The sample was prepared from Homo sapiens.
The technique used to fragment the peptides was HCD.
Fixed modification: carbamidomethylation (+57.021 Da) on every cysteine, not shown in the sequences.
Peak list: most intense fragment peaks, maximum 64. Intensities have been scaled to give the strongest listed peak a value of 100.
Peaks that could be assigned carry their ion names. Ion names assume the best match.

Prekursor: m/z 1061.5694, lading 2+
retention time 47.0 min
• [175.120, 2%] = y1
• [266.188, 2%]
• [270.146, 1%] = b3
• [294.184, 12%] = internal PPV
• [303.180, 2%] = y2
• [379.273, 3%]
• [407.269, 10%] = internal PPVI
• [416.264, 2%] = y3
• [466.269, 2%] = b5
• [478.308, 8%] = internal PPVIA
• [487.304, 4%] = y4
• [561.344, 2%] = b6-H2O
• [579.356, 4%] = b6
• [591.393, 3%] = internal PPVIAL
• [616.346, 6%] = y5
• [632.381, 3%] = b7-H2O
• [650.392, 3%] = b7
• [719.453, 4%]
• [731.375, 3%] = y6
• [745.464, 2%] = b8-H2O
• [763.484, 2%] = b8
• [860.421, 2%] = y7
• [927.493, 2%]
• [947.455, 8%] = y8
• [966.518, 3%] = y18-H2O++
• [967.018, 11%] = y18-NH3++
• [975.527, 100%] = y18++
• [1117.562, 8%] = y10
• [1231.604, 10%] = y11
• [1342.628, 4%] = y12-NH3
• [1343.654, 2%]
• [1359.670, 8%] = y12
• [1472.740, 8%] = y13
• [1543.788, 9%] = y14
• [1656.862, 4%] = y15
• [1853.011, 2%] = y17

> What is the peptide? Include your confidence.
TAPPVIALQNGLSEDEALQR (prob. 0.99)

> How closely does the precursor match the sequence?
m/z (calc) = 1061.5606; error = +8.3 ppm.